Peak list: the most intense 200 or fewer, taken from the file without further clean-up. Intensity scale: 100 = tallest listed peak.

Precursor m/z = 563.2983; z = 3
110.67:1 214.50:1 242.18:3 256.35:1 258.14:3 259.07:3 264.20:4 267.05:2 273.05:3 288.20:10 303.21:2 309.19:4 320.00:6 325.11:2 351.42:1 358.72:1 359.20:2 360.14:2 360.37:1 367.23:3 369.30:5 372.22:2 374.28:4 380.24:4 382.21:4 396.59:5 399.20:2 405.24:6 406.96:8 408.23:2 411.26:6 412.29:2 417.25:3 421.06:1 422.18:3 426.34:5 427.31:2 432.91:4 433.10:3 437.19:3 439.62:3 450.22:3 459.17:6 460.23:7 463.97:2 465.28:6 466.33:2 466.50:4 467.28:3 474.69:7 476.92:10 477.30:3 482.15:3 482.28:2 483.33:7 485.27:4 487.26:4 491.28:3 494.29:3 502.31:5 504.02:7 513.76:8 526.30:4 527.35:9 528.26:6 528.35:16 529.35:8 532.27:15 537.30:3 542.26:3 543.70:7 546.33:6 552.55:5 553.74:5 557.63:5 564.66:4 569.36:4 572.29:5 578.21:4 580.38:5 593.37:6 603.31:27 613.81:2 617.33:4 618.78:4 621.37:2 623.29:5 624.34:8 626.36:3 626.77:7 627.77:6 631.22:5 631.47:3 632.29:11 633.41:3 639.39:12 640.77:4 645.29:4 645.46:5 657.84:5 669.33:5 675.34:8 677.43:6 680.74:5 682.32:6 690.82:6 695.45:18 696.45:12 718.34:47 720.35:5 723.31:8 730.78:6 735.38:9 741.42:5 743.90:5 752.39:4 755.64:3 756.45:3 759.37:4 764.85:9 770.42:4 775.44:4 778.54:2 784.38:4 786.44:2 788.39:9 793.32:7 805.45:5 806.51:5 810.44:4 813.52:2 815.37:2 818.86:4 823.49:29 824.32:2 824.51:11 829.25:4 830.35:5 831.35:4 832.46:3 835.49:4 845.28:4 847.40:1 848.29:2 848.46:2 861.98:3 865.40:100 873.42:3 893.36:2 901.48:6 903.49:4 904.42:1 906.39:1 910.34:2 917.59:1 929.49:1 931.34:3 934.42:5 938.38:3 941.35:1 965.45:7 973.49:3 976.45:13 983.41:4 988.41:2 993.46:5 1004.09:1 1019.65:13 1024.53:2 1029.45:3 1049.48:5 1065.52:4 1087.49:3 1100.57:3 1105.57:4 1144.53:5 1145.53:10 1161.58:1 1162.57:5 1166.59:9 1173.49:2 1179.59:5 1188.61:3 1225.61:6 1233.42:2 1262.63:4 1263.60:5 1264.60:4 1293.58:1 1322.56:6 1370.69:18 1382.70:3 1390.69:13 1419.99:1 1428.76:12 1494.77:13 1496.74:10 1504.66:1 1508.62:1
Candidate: ALLKTPAQFDADELR (0.90)
Chemical formula: C75H122N20O24
Mass error: -12.4 ppm
Share of listed intensity explained: 31%
From protein: Annexin A1 (ANXA1, P04083)
Location: 110-124
Taxon: Homo sapiens
Peak identities: 865.40 [y_7], 718.34 [y_6], 823.49 [b_8], 603.31 [y_5], 695.45 [b_7], 532.27 [y_4], 976.45 [y_8-NH3], 1390.69 [y_12], 696.45 [b_7 M+1], 1496.74 [b_14-NH3], 288.20 [y_2], 527.35 [b_5], 677.43 [b_7-H2O], 557.63 [prec-NH3^3], 623.29 [y_11-NH3^2], 743.90 [y_13-NH3^2], 993.46 [y_8], 1144.53 [y_10-NH3], 752.39 [y_13^2], 1382.70 [b_13-H2O], 417.25 [y_3], 847.40 [y_7-H2O]

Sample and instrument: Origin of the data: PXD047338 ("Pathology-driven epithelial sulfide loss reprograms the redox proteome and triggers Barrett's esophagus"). Species sampled: Homo sapiens. Conditions of this sample: material: esophageal biopsy. The digestion used trypsin. Tandem mass spectra were obtained on timsTOF Pro 2.